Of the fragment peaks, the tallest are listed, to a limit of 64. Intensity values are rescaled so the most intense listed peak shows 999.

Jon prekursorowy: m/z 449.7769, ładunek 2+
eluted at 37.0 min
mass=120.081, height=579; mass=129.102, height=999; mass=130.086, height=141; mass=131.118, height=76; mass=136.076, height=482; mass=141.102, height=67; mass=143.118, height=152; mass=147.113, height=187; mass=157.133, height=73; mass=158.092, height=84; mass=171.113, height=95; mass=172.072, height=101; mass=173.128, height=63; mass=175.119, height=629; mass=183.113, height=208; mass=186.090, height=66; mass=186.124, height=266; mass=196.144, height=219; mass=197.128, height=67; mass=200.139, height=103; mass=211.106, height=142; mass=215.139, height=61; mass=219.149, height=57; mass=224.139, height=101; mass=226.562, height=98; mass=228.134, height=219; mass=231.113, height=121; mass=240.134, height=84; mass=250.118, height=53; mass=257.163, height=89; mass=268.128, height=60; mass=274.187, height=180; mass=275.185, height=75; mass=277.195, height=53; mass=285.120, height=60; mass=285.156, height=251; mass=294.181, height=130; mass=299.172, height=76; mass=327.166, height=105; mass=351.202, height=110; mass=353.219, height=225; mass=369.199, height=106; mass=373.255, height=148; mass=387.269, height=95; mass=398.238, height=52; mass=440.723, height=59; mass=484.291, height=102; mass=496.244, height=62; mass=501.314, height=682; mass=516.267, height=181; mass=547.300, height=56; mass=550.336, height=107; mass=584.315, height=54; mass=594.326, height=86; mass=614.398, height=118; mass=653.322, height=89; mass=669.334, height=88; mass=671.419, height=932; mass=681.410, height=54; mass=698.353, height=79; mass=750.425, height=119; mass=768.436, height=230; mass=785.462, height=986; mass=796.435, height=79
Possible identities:
1. LGNLKPTR (95%)
Elemental formula: C39H71N13O11 | Precursor mass error: -0.4 ppm | Backbone bonds with an ion: 5 of 7 | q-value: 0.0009
Peak labels: 785.462 y7, 501.314 y4, 175.119 y1, 285.156 b3, 768.436 y7-NH3, 143.118 a2, 614.398 y5, 484.291 y4-NH3, 171.113 b2, 257.163 a3, 158.092 y1-NH3, 268.128 b3-NH3, 398.238 b4

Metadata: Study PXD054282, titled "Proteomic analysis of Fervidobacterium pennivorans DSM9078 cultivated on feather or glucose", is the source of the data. Species of origin: Fervidobacterium pennivorans DSM 9078. Experimental condition: strain: DSM 9078; genome: CP003260. Proteolysis: trypsin. Instrument: Orbitrap Exploris 480.